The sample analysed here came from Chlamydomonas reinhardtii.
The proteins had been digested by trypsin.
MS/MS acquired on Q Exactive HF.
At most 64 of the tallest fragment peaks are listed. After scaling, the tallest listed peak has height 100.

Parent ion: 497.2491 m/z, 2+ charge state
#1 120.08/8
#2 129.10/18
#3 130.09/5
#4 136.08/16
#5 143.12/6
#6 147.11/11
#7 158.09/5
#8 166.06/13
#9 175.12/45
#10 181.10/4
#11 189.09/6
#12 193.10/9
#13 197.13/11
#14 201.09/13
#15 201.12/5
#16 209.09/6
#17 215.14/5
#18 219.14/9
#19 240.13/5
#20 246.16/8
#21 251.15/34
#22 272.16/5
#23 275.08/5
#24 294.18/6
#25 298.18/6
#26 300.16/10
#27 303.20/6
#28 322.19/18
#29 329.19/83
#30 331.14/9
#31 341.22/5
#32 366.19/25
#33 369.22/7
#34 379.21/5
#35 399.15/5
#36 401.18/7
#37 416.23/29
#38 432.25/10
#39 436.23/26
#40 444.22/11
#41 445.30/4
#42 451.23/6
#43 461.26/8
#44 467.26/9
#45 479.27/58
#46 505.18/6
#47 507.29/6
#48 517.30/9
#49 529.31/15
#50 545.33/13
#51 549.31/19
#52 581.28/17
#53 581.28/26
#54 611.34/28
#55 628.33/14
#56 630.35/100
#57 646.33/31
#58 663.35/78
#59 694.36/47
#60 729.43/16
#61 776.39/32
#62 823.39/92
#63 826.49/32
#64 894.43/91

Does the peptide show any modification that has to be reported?
Affirmative: carbamidomethylation on C3.

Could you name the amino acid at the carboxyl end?
Arginine, written R.

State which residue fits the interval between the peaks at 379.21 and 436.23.
Between the peaks lies a gap of 57.02, matching glycine (G), for which the residue mass is 57.02.

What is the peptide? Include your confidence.
1. VAC[+57.0215]NLGGFR - 0.99

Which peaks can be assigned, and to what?
mz,ion
120.08,imm. F
143.12,a2
158.09,y1-NH3
175.12,y1
322.19,y2
331.14,b3
379.21,y3
436.23,y4
549.31,y5
646.33,y6-NH3
663.35,y6
823.39,y7
894.43,y8

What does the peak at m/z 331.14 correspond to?
The m/z 331.14 peak is b3, meaning the first 3 residues (VAC), charge 1+.

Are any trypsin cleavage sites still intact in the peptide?
None present.

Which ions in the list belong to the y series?
y1, y2, y3, y4, y5, y6, y7 and y8.

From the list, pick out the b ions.
b3.